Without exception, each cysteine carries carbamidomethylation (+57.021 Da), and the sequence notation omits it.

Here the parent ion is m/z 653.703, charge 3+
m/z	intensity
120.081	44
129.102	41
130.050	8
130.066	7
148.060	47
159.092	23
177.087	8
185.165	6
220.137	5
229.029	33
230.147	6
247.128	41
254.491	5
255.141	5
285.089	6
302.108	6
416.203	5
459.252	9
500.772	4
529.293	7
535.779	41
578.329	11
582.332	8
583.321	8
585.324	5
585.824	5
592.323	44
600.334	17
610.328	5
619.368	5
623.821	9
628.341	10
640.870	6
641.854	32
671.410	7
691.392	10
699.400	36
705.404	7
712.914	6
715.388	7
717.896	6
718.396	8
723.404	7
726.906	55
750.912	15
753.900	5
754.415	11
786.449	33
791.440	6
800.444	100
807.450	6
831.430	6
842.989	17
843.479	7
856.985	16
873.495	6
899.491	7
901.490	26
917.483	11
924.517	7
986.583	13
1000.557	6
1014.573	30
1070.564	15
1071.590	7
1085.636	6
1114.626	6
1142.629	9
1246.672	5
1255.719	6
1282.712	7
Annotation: [(148.060, "y1"), (247.128, "y2"), (582.332, "y11^2+"), (230.147, "b2"), (529.293, "b5"), (600.334, "b6"), (699.400, "b7"), (640.870, "b13^2+"), (691.392, "b14^2+"), (726.906, "b15^2+"), (800.444, "b16^2+"), (856.985, "b17^2+"), (130.050, "y1-18"), (717.896, "b15-18^2+"), (718.396, "b15-17^2+"), (791.440, "b16-18^2+"), (671.410, "a7"), (120.081, "immonium F")]
Sequence: KTDLAAVPASRGITAFIVE
ID confidence: confident, 99%
Modified residues: none
Chemical formula: C88H147N23O27
Bond coverage: 11 of 18
Species: Homo sapiens
Precursor neutral mass: 1958.087 Da

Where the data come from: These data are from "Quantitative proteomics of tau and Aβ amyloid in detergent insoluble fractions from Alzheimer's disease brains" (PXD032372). In terms of species, the sample is from Homo sapiens. Conditions of this sample: material: frontal cortex; clinical group: Alzheimer's disease. Enzymatic digestion was performed using Lys-N. Spectra were acquired by HCD fragmentation; the instrument was Orbitrap Eclipse.